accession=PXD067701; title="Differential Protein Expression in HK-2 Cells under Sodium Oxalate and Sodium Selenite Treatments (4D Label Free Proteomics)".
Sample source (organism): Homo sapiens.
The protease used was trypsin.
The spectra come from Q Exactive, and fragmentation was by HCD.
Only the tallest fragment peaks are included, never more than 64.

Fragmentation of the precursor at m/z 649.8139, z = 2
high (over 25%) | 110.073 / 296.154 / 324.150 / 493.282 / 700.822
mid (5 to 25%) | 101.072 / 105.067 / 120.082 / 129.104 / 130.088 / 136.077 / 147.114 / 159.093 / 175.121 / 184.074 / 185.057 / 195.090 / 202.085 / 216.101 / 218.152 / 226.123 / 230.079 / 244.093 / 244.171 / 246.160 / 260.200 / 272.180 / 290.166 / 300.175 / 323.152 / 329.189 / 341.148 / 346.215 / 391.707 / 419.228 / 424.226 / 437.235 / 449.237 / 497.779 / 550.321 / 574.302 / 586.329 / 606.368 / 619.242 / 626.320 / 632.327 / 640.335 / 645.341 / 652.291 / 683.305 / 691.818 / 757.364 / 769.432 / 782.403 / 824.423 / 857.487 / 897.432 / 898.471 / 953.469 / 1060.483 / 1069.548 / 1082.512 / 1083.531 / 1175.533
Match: NDGNEYLFQAK (99%)
Calculated monoisotopic mass: 1297.5939 Da
Precursor error: +14.9 ppm
Explained intensity: 26%
Bond coverage: 8 of 10
From protein: Spectrin beta chain, non-erythrocytic 1 (SPTBN1, Q01082)
Residues: 2280-2290
Observed mass: 1297.613 Da
Stretches of unproven order: N1-D2, G3-N4
What each peak is: y4+ at 493.28; b2+ at 230.08; y1+ at 147.11; y1-H2O+ at 129.10; y5+ at 606.37; y6+ at 769.43; Imm-Y at 136.08; y2+ at 218.15; a2+ at 202.09; int(YLF) at 424.23; y3+ at 346.22; Imm-F at 120.08; y7+ at 898.47; y9+ at 1069.55; y1-NH3+ at 130.09; Imm-Q at 101.07; y3-NH3+ at 329.19